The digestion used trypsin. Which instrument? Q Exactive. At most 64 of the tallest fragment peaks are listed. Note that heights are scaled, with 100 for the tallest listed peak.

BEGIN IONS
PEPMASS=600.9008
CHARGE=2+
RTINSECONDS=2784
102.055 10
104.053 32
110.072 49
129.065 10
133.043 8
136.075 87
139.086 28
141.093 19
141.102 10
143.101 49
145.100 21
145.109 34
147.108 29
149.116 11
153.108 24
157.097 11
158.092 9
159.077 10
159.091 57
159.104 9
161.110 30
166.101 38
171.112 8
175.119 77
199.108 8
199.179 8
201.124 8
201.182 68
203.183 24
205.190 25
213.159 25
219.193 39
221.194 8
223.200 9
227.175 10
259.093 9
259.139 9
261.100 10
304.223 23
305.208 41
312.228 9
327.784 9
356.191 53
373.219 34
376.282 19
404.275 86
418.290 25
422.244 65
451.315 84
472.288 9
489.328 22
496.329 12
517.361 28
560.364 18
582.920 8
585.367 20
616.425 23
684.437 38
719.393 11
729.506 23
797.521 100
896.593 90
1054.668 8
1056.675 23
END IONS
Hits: {"[iTRAQ8plex]-VLVLVPTR": "99%"}
Modifications: an iTRAQ 8-plex tag on the N-terminus
Calculated monoisotopic mass: 1199.7908 Da
Intensity explained: 30%
Backbone bonds with an ion: 6 of 7
Order not fixed by the main ion series: P6-T7
Explained peaks: 158.09 is y1-NH3; 175.12 is y1; 259.14 is y2-NH3; 312.23 is internal VLV; 356.19 is y3-NH3; 373.22 is y3; 376.28 is a1; 404.28 is b1; 472.29 is y4; 517.36 is b2; 585.37 is y5; 616.43 is b3; 684.44 is y6; 729.51 is b4; 797.52 is y7